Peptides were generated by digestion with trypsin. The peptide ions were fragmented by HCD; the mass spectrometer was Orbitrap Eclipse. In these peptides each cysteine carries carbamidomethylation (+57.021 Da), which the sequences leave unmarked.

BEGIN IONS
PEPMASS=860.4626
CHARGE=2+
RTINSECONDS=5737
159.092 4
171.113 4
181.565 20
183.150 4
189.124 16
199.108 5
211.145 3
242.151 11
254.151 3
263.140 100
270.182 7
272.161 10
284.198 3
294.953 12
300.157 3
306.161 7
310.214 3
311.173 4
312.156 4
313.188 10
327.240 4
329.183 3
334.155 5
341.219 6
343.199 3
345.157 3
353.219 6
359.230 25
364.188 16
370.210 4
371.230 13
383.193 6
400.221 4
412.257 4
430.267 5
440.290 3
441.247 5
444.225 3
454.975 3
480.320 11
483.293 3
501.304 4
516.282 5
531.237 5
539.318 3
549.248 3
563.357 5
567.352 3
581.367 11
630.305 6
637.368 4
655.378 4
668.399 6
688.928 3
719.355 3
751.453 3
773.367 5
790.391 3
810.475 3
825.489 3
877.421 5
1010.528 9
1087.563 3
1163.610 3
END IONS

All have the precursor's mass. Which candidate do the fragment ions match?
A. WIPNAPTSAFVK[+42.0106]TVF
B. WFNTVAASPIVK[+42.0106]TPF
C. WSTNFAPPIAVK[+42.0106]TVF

(B)

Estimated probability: 99%
Fragment assignments:
W immonium	159.092
internal VAA	242.151
internal TVA-H2O	254.151
y2	263.140
internal TVA	272.161
a2	306.161
internal PIV	310.214
internal VAAS	329.183
b2	334.155
internal TVAA	343.199
internal VK[+42.0106]T-H2O	353.219
y3	364.188
internal VK[+42.0106]T	371.230
internal PIVK[+42.0106]	480.320
y4-H2O	516.282
b4-H2O	531.237
b4	549.248
internal PIVK[+42.0106]T	581.367
b5-H2O	630.305
b6	719.355
b7-NH3	773.367
b7	790.391
y7-H2O	825.489
b8	877.421
b10	1087.563